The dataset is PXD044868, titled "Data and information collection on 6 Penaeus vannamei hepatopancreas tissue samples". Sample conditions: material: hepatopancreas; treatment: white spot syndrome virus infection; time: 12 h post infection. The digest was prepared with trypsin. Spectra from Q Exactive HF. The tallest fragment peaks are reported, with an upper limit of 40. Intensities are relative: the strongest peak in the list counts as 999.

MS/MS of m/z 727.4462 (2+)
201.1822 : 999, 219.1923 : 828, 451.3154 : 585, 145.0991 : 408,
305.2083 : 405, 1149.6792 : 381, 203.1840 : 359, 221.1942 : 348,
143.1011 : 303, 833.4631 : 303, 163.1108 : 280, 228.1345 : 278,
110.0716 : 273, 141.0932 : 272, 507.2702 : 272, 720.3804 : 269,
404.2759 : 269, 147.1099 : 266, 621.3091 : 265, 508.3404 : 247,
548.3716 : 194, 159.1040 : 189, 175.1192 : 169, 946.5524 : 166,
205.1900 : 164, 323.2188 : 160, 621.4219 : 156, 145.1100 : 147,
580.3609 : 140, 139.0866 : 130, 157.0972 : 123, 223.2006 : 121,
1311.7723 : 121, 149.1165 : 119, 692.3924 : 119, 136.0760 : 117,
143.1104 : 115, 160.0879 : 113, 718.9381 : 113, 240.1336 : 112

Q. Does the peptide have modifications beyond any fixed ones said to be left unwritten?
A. Yes, it is modified: an iTRAQ 8-plex tag on the N-terminus and an iTRAQ 8-plex tag on K8.

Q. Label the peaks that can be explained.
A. 451.3154 y1+, 508.3404 y2+, 621.4219 y3+, 507.2702 b2+, 621.3091 b3+, 720.3804 b4+, 833.4631 b5+, 946.5524 b6+, 718.9381 p-NH3++

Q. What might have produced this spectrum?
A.
#1 [+304.2054]-SDNVLLGK[+304.2054] [99%]

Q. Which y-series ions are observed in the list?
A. y1, y2 and y3.

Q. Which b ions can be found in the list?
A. b2, b3, b4, b5 and b6.